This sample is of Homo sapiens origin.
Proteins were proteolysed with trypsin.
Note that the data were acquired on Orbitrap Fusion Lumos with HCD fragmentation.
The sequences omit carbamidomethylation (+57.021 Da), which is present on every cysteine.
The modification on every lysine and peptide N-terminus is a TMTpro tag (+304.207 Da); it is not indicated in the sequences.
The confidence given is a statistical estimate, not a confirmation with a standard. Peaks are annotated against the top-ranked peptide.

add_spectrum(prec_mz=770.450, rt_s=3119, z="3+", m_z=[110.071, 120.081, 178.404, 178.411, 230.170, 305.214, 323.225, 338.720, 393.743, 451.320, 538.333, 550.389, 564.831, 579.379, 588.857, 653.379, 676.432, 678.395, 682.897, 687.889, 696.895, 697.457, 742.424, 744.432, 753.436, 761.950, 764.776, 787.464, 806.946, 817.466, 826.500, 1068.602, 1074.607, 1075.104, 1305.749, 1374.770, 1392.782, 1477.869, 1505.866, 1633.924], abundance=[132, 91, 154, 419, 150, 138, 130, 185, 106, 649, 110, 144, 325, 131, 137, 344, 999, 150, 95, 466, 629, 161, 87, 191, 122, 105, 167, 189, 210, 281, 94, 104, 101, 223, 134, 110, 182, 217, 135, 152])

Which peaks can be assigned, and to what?
y1 (451.320), b4++ (564.831), b8++ (806.946), prec-NH3+++ (764.776), y3 (697.457), b6++ (678.395), y2 (550.389), intact tag (305.214), y6 (1068.602), y4 (826.500), imm F (120.081), b7++ (742.424)

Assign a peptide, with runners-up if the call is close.
- KFEDINQEFVK	secure
Probable second peptide in the scan: RPVSAIFTESIQPQK/3 at m/z 770.45, with y2 (579.379), y3 (676.432), b9 (1305.749), b10 (1392.782), b11 (1505.866), b12 (1633.924)